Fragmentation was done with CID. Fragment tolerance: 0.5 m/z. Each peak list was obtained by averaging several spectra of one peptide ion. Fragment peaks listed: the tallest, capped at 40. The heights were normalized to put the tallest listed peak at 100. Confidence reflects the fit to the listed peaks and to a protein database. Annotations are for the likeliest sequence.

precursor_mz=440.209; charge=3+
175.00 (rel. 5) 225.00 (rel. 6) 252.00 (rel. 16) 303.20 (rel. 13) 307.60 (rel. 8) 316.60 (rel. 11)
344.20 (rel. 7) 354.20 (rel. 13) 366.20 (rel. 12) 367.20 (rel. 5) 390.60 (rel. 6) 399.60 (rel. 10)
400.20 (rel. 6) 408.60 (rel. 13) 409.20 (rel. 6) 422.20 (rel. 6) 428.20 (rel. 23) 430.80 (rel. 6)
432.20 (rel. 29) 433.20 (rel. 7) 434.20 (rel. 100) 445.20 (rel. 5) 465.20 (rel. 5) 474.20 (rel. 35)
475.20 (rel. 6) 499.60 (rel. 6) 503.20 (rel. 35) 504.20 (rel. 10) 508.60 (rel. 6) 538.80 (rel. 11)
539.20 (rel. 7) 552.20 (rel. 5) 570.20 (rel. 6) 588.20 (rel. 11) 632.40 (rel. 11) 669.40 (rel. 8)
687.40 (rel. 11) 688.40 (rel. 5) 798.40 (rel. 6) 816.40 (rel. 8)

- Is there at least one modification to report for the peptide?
  No, none to report.

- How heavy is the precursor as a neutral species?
  Neutral mass = 3 × (m/z − 1.00728) = 1317.605 Da.

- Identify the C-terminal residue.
  Arginine (R)

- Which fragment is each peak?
  175.00	y(1)
303.20	y(2)
432.20	y(3)
503.20	y(4)
632.40	y(5)
316.60	y(5)++
366.20	y(6)++
430.80	y(7)++
474.20	y(8)++
538.80	y(9)++
588.20	b(5)
687.40	b(6)
816.40	b(7)
408.60	b(7)++
354.20	b(3)-H2O
570.20	b(5)-H2O
669.40	b(6)-H2O
798.40	b(7)-H2O
399.60	b(7)-H2O++
434.20	precursor-H2O+++
433.20	y(3) M+1
504.20	y(4) M+1
688.40	b(6) M+1

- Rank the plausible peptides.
    ELESEVEAEQR - 0.99

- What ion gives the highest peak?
  The annotation at m/z 434.20 is precursor-H2O+++, which stands for the whole peptide after loss of water.

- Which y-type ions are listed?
  y1, y2, y3, y4, y5, y6, y7, y8 and y9.